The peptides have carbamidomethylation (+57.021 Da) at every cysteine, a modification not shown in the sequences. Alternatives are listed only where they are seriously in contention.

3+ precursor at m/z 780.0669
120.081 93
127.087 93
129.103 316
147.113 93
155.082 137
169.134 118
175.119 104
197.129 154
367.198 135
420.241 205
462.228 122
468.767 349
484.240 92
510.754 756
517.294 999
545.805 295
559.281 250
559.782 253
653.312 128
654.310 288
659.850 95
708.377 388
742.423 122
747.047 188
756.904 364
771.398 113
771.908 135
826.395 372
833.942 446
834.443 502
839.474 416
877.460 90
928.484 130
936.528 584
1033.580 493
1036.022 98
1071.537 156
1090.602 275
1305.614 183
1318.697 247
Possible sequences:
1. VPASETSPGPPPMGPPPPSSKAPR (good, 90%)
2. PVASETSPGPPPMGPPPPSSKAPR (speculative, 5%)
Elemental formula: C103H164N28O32S | Matched intensity: 76% | From protein: Steroid receptor RNA activator 1 (SRA1, Q9HD15) | Position in protein: 51-74 | Taxon: Homo sapiens | Stretches of unproven order: S4-E5, P8-G9, P12-M13, P18-P23
Assigned peaks (best match): 127.087 int PG-CO; 155.082 int PG; 169.134 a2; 175.119 y1; 197.129 b2; 420.241 y8++; 468.767 y9++; 484.240 b5; 517.294 y10++; 545.805 y11++; 654.310 b7-H2O; 659.850 y13++; 708.377 y14++; 742.423 y7; 747.047 y23+++; 756.904 y15++; 826.395 b9; 833.942 y17++; 834.443 y17++ isotope; 839.474 y8; 877.460 y18++; 936.528 y9; 1033.580 y10; 1036.022 y21++; 1071.537 y22++; 1090.602 y11; 1305.614 b14; 1318.697 y13

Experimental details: The sample derives from Homo sapiens. The sample: strain: K562; material: cytoplasmic fraction; extract: total protein; method: nanoLC-MS/MS Q Exactive Plus, data-dependent. Protease for the digest: trypsin. Fragmented by HCD.